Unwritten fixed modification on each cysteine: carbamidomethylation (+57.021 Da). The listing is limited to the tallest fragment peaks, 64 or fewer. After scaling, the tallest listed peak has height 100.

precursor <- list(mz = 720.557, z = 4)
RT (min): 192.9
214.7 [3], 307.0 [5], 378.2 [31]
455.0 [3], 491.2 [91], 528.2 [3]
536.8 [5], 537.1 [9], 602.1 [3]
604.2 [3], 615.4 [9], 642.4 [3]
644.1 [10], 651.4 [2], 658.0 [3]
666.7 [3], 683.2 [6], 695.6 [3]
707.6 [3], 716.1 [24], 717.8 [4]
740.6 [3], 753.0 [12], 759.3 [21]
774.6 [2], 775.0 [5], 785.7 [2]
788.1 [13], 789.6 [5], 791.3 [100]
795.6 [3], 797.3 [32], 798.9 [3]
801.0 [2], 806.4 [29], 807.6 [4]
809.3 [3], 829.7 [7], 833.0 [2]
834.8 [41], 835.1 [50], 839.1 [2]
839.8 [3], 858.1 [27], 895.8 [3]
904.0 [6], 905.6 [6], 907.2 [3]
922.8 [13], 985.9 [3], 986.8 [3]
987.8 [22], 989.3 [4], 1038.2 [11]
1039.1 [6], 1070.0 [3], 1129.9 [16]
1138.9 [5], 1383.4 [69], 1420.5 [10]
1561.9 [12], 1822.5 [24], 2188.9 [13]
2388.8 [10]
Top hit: RCDEYGQYMELFNHMVDSILACK
Confidence: near certain, 99%
Modifications: only the fixed ones; Calculated monoisotopic mass: 2878.2547 Da; Explained intensity: 48%; Backbone bonds with an ion: 14 of 22; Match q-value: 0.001; Protein match: 6-oxocyclohex-1-ene-1-carbonyl-CoA hydratase (oah, K0NCL4); Residues: 114-136; Measured neutral mass: 2878.199 Da; Order not shown by the fragments: R1-Q7, N13-H14, C22-K23
Peaks accounted for:
y2: 307.0
y3: 378.2
y4: 491.2
b8 2+: 537.1
b14 3+: 615.4
y11 2+: 644.1
b10 2+: 666.7
precursor-H2O 4+: 716.1
y12 2+: 717.8
b18 3+: 759.3
y13 2+: 774.6
b12-H2O 2+ or b12-NH3 2+: 788.1
b12 2+ or b19 3+: 797.3
y7: 806.4
b20 3+: 835.1
y14 2+: 839.1
b14 2+: 922.8
y16 2+: 985.9
b15 2+: 987.8
b18-NH3 2+ or b18-H2O 2+: 1129.9
b17: 2188.9

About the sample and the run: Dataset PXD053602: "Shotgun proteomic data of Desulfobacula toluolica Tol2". Species of origin: Desulfobacula toluolica Tol2. Sample details: strain: Tol2; material: cells. The proteins underwent trypsin digestion. The mass spectrometer used for acquisition was Bruker Daltonics amaZon series. Fragment tolerance: 0.5 m/z.